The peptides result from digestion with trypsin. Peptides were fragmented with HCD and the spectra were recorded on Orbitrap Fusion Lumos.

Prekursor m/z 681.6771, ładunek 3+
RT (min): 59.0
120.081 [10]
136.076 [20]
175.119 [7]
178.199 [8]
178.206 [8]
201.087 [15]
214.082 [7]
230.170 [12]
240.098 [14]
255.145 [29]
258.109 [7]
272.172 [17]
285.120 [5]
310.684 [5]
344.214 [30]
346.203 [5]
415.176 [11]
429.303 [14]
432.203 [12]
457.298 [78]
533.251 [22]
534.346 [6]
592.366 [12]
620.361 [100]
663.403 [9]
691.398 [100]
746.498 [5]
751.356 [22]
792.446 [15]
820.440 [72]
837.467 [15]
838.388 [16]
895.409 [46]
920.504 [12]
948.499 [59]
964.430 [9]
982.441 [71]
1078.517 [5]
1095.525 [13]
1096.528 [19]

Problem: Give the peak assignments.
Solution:
m/z 175.119: y1
m/z 272.172: y2
m/z 432.203: y3
m/z 533.251: y4
m/z 751.356: y6
m/z 838.388: y7
m/z 895.409: y8
m/z 982.441: y9
m/z 1095.525: y10
m/z 344.214: b1
m/z 457.298: b2
m/z 620.361: b3
m/z 691.398: b4
m/z 820.440: b5
m/z 948.499: b6
m/z 255.145: y2-NH3
m/z 415.176: y3-NH3
m/z 964.430: y9-H2O
m/z 429.303: a2
m/z 592.366: a3
m/z 663.403: a4
m/z 792.446: a5
m/z 920.504: a6
m/z 201.087: internal AE
m/z 240.098: internal EQ-H2O
m/z 258.109: internal EQ
m/z 120.081: immonium F
m/z 136.076: immonium Y
m/z 230.170: cleaved tag

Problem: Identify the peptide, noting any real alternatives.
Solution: [TMT6plex]-NLYAEQLSGSAFTC[Carbamidomethyl]PR [firm]

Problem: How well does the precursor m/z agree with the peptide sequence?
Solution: Theoretical m/z 681.6771; mass error 0.0 ppm.

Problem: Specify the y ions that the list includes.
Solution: y1, y2, y3, y4, y6, y7, y8, y9 and y10.

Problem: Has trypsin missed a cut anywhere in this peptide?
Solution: No missed cleavages.